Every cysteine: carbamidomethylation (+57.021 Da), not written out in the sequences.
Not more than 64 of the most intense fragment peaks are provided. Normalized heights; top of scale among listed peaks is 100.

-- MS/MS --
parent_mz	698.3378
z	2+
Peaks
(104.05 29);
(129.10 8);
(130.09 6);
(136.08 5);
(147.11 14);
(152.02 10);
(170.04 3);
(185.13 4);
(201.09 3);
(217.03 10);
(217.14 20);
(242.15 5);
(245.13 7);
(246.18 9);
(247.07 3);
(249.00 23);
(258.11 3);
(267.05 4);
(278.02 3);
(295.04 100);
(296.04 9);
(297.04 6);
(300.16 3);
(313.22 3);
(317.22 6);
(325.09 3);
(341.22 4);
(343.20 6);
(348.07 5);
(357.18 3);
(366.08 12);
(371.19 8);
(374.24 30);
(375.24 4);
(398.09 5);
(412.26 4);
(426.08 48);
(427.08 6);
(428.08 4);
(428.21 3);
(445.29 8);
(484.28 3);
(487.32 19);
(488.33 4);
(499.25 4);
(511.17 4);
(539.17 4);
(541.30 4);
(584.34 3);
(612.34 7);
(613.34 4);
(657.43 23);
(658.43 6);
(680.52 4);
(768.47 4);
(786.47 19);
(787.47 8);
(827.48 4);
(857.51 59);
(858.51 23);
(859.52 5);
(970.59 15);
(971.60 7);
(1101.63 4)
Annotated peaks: 857.51 = y8, 426.08 = b3, 104.05 = imm M, 858.51 = y8 isotope, 249.00 = y2, 217.14 = a2, 786.47 = y7, 970.59 = y9, 445.29 = y4, 787.47 = y7 isotope, 971.60 = y9 isotope, 245.13 = b2, 427.08 = b3 isotope, 398.09 = a3, 539.17 = b4, 541.30 = y5-NH3, 511.17 = a4, 768.47 = y7-H2O
Sequence: M[Oxidation]PT[Phospho]IALDLPVVM
Match probability: 0.98
PTMs: oxidation on M1 and phosphorylation on T3
Molecular formula: C59H103N12O20PS2
Error: +1.4 ppm
Explained intensity: 43%
Bond coverage: 6 of 11
Measured neutral mass: 1394.661 Da

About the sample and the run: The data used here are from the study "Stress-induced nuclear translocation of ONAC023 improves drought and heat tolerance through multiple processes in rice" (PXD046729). This sample is of Oryza sativa origin. Seedlings crosslinked with EGS and formaldehyde, proteins extracted and immunoprecipitated with anti-FLAG magnetic beads, eluted, briefly run on SDS-PAGE, in-gel trypsin digestion; LC-MS/MS on Orbitrap Velos Pro. Experimental condition: strain: Zhonghua 11 (japonica); material: seedlings; extract: anti-FLAG immunoprecipitation, in-gel trypsin digest. Instrument used: LTQ Orbitrap Velos. Fragment masses are of low resolution, good to about 0.5 m/z.